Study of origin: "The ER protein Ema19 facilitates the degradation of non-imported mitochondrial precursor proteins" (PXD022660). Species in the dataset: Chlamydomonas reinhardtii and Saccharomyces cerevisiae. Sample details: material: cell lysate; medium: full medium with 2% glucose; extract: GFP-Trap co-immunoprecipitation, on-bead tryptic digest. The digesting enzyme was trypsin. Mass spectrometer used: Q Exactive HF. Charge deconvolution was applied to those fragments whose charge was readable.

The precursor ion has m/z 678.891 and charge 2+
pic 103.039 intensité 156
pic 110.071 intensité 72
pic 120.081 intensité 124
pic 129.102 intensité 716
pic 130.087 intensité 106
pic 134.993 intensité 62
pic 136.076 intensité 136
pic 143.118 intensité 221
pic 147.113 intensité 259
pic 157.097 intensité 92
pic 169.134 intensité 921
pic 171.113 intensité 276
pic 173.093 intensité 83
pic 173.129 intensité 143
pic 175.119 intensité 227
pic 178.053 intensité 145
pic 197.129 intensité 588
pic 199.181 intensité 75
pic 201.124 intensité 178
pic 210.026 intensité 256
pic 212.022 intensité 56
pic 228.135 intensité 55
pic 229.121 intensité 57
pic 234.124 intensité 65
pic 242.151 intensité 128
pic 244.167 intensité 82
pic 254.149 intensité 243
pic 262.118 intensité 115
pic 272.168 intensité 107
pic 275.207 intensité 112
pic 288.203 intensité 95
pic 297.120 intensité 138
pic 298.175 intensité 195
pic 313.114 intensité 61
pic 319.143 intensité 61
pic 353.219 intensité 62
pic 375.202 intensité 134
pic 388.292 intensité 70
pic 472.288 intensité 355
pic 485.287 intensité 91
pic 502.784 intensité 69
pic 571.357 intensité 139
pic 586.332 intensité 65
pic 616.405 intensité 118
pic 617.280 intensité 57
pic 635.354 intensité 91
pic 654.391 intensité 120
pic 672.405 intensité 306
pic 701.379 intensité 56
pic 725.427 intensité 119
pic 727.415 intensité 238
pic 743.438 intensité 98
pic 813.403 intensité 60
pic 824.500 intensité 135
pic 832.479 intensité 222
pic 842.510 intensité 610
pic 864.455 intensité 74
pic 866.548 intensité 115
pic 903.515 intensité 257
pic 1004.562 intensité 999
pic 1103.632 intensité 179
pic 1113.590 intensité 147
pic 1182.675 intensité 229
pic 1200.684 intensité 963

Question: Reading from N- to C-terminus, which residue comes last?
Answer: The residue is lysine (K).

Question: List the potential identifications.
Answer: GVPVTATDVEIKK (confident)

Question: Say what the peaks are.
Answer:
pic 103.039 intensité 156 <unassigned>
pic 110.071 intensité 72 <unassigned>
pic 120.081 intensité 124 <unassigned>
pic 129.102 intensité 716 <a2>
pic 130.087 intensité 106 <y1-NH3>
pic 134.993 intensité 62 <unassigned>
pic 136.076 intensité 136 <unassigned>
pic 143.118 intensité 221 <unassigned>
pic 147.113 intensité 259 <y1>
pic 157.097 intensité 92 <b2>
pic 169.134 intensité 921 <unassigned>
pic 171.113 intensité 276 <unassigned>
pic 173.093 intensité 83 <unassigned>
pic 173.129 intensité 143 <unassigned>
pic 175.119 intensité 227 <unassigned>
pic 178.053 intensité 145 <unassigned>
pic 197.129 intensité 588 <unassigned>
pic 199.181 intensité 75 <unassigned>
pic 201.124 intensité 178 <unassigned>
pic 210.026 intensité 256 <unassigned>
pic 212.022 intensité 56 <unassigned>
pic 228.135 intensité 55 <unassigned>
pic 229.121 intensité 57 <unassigned>
pic 234.124 intensité 65 <unassigned>
pic 242.151 intensité 128 <unassigned>
pic 244.167 intensité 82 <unassigned>
pic 254.149 intensité 243 <b3>
pic 262.118 intensité 115 <unassigned>
pic 272.168 intensité 107 <unassigned>
pic 275.207 intensité 112 <y2>
pic 288.203 intensité 95 <unassigned>
pic 297.120 intensité 138 <unassigned>
pic 298.175 intensité 195 <int PVT>
pic 313.114 intensité 61 <unassigned>
pic 319.143 intensité 61 <unassigned>
pic 353.219 intensité 62 <b4>
pic 375.202 intensité 134 <unassigned>
pic 388.292 intensité 70 <y3>
pic 472.288 intensité 355 <unassigned>
pic 485.287 intensité 91 <unassigned>
pic 502.784 intensité 69 <y9 2+>
pic 571.357 intensité 139 <unassigned>
pic 586.332 intensité 65 <unassigned>
pic 616.405 intensité 118 <y5>
pic 617.280 intensité 57 <unassigned>
pic 635.354 intensité 91 <unassigned>
pic 654.391 intensité 120 <unassigned>
pic 672.405 intensité 306 <unassigned>
pic 701.379 intensité 56 <unassigned>
pic 725.427 intensité 119 <unassigned>
pic 727.415 intensité 238 <unassigned>
pic 743.438 intensité 98 <unassigned>
pic 813.403 intensité 60 <unassigned>
pic 824.500 intensité 135 <unassigned>
pic 832.479 intensité 222 <y7>
pic 842.510 intensité 610 <unassigned>
pic 864.455 intensité 74 <unassigned>
pic 866.548 intensité 115 <unassigned>
pic 903.515 intensité 257 <y8>
pic 1004.562 intensité 999 <y9>
pic 1103.632 intensité 179 <y10>
pic 1113.590 intensité 147 <unassigned>
pic 1182.675 intensité 229 <y11-H2O>
pic 1200.684 intensité 963 <y11>